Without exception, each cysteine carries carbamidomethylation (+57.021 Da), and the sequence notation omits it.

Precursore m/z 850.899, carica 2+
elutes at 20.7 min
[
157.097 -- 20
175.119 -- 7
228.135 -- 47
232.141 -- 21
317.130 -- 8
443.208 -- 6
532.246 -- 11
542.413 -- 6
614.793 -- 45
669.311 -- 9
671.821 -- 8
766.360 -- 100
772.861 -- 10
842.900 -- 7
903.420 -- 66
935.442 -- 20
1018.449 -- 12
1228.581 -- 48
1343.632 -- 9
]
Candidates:
* GVAMNPIDHPHGGGEGR (99%)
Formula: C70H109N25O23S
Theoretical neutral mass: 1699.7849 Da
Explained intensity: 95%
Bond coverage: 11 of 16
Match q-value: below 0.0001
Taxon: Paracoccus denitrificans
Measured neutral mass: 1699.783 Da
Order not fixed by the main ion series: G1-V2, P6-I7, G12-E15
Peaks accounted for: y1 (175.12), y2 (232.14), y6 (532.25), y7 (669.31), y8 (766.36), y9 (903.42), y10 (1018.45), y12 (1228.58), y12^2 (614.79), y13^2 (671.82), y15^2 (772.86), b2 (157.10), b3 (228.14), b9 (935.44), y9-H2O^2 (443.21), internal AMN (317.13)

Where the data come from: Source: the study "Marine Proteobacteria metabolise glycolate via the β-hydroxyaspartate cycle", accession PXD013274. Material from Paracoccus denitrificans PD1222 was analysed. Experimental condition: strain: PD1222; material: cells; time: mid-exponential phase; extract: SDS lysate, tryptic peptides (SP3). The digestion used trypsin. The mass spectrometer used for acquisition was Q Exactive.